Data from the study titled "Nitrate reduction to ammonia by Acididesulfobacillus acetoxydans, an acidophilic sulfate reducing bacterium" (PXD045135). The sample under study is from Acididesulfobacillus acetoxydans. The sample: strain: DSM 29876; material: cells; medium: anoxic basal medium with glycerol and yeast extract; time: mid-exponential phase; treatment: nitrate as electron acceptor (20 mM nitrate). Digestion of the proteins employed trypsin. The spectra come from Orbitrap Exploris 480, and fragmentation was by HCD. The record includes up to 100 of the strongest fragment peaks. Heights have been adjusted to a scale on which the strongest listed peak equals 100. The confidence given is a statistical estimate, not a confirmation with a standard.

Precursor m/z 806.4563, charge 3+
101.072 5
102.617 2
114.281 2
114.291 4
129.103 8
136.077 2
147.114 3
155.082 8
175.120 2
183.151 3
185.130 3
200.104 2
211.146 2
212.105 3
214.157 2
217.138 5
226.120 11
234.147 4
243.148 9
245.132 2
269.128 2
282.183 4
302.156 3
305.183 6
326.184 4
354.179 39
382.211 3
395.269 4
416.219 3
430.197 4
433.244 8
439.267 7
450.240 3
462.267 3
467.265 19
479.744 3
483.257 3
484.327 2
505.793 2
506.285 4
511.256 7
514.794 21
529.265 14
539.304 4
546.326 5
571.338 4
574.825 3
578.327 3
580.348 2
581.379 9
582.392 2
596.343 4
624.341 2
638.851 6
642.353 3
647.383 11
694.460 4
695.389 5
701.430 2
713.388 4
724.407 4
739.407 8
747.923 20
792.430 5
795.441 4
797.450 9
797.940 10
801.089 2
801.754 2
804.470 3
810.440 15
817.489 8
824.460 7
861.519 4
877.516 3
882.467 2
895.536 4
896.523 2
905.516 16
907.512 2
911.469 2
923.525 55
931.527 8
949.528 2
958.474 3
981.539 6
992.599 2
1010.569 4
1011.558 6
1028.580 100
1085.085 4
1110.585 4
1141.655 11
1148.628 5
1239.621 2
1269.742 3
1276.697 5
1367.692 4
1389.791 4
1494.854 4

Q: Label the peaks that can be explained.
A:
101.072 immonium Q
129.103 y1-H2O
147.114 y1
155.082 int. PG
183.151 int. PL-CO
185.130 int. LA
200.104 int. AQ
211.146 int. PL
212.105 int. PN
226.120 int. PGA
234.147 y2
269.128 int. PNG
282.183 int. PLA
305.183 y3
354.179 int. PGAQ
382.211 int. LPNG
395.269 int. PLAL
416.219 y4-NH3
430.197 b4
433.244 y4
462.267 b9²⁺
467.265 int. PGAQL
483.257 int. PNGLT
505.793 y10-H2O²⁺
506.285 y10-NH3²⁺
511.256 b5-H2O
514.794 y10²⁺
529.265 b5
539.304 b11²⁺
546.326 y5
571.338 y11²⁺
574.825 b12²⁺
596.343 int. PNGLTI
638.851 b13²⁺
647.383 y6
695.389 b14²⁺
739.407 b7
747.923 y15²⁺
792.430 b8-H2O
804.470 y16²⁺
810.440 b8
817.489 y8
895.536 a9
896.523 y18²⁺
905.516 b9-H2O
923.525 b9
931.527 y9
1010.569 y10-H2O
1011.558 y10-NH3
1028.580 y10
1141.655 y11
1148.628 b12
1269.742 y12
1276.697 b13
1389.791 b14
1494.854 y15

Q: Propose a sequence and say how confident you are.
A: EGDKVPLALPGAQLPNGLTIQASK, 99%
Likely co-fragmented peptide: MLGAEEGDDLPPVLR, 2+, precursor 806.41. Ions: y1 175.120, b2 245.132, b3 302.156, y4 484.327, y5 581.379, y9 981.539, y10 1110.585, y13 1367.692